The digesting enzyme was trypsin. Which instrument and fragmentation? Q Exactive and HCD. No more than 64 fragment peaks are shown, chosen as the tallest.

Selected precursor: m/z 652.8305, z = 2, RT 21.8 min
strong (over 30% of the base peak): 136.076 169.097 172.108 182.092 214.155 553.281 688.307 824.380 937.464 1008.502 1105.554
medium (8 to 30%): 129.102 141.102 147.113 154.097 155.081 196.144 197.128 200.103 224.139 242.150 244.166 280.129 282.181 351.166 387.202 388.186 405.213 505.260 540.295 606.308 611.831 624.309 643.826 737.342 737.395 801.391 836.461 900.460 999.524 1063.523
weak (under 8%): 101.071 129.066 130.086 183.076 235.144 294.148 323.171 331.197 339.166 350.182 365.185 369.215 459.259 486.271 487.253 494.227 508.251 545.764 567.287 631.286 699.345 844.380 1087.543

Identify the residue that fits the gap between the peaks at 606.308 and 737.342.
Delta = 131.034; match: methionine (M) (residue mass 131.040).

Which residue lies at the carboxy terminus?
K (lysine).

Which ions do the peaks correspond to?
- y1, 147.113
- y2, 244.166
- y3, 331.197
- y5, 505.260
- y6, 606.308
- y7, 737.342
- y8, 824.380
- y9, 937.464
- y10, 1008.502
- y11, 1105.554
- y11++, 553.281
- b2, 200.103
- b7, 699.345
- y1-H2O, 129.102
- y1-NH3, 130.086
- y5-H2O, 487.253
- y11-H2O, 1087.543
- b2-H2O, 182.092
- b2-NH3, 183.076
- b3-NH3, 280.129
- b4-H2O, 350.182
- b4-NH3, 351.166
- a1, 101.071
- a2, 172.108
- precursor-H2O++, 643.826
- AP-CO internal, 141.102
- AP internal, 169.097
- PAL internal, 282.181
- PALS internal, 369.215

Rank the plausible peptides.
QAPALSMTSSSPK, near certain, 99%

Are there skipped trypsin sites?
No, none.

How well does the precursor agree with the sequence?
Compared with the calculated m/z (652.8294), the error amounts to +1.7 ppm.